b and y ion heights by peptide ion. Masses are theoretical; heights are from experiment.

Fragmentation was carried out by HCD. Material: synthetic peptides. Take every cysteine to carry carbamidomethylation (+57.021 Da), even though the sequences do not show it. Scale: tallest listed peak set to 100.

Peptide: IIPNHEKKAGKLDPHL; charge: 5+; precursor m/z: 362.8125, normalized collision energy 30
132.102:13 <y1>
227.175:6 <b2>
269.161:47 <y2>
297.666:1 <y5^2+>
326.863:1 <y9^3+>
352.690:2 <b6^2+>
366.214:100 <y3>
369.561:1 <y10^3+>
390.224:7 <y7^2+>
406.244:1 <b11^3+>
425.743:3 <y8^2+>
458.261:3 <y12^3+>
481.241:3 <y4>
489.790:4 <y9^2+>
496.276:10 <y13^3+>
528.627:5 <y14^3+>
594.325:7 <y5>
618.359:2 <y11^2+>
686.888:2 <y12^2+>
779.441:5 <y7>
850.478:3 <y8>

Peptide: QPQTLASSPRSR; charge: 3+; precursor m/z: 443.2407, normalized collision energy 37
175.119:48 <y1>
226.119:12 <b2>
258.156:12 <y4^2+>
262.151:11 <y2>
301.672:6 <y5^2+>
345.188:20 <y6^2+>
380.707:97 <y7^2+>
437.249:100 <y8^2+>
487.773:66 <y9^2+>
515.305:12 <y4>
551.802:46 <y10^2+>
689.369:10 <y6>
760.406:12 <y7>

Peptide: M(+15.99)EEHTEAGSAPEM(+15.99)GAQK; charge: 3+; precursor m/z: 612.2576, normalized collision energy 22
147.113:2 <y1>
275.171:1 <y2>
277.085:1 <b2>
346.208:1 <y3>
387.142:3 <b6^2+>
388.684:100 <y7^2+>
403.230:2 <y4>
422.661:5 <b7^2+>
424.203:15 <y8^2+>
451.171:8 <b8^2+>
467.719:2 <y9^2+>
494.687:27 <b9^2+>
496.229:2 <y10^2+>
530.206:16 <b10^2+>
531.748:1 <y11^2+>
543.187:1 <b4>
550.265:2 <y5>
578.732:1 <b11^2+>
643.254:1 <b12^2+>
644.234:1 <b5>
679.308:4 <y6>
716.771:1 <b13^2+>
745.282:1 <b14^2+>
773.277:3 <b6>
776.361:94 <y7>
779.844:1 <y15^2+>
780.801:1 <b15^2+>
844.314:5 <b7>
844.830:2 <b16^2+>
847.398:5 <y8>
901.336:6 <b8>
934.430:2 <y9>
988.368:10 <b9>
991.451:2 <y10>
1059.405:21 <b10>
1062.488:1 <y11>

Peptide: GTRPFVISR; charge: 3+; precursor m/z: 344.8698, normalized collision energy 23
158.092:1 <b3^2+>
159.076:1 <b2>
175.119:8 <y1>
188.121:7 <y3^2+>
206.619:1 <b4^2+>
237.655:2 <y4^2+>
262.151:40 <y2>
280.153:3 <b5^2+>
315.178:6 <b3>
329.687:7 <b6^2+>
359.716:1 <y6^2+>
375.235:100 <y3>
386.229:1 <b7^2+>
412.230:1 <b4>
437.767:11 <y7^2+>
474.303:15 <y4>
488.290:3 <y8^2+>
559.299:60 <b5>
621.372:2 <y5>
658.367:23 <b6>
718.425:1 <y6>

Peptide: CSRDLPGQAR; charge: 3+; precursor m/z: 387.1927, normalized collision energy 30
175.119:28 <y1>
246.156:12 <y2>
260.103:40 <b4^2+>
264.648:43 <y5^2+>
316.645:3 <b5^2+>
365.171:1 <b6^2+>
374.215:17 <y3>
393.682:5 <b7^2+>
404.171:5 <b3>
431.236:100 <y4>
456.754:1 <y8^2+>
500.270:14 <y9^2+>
519.198:88 <b4>
528.289:85 <y5>
632.282:44 <b5>
641.373:1 <y6>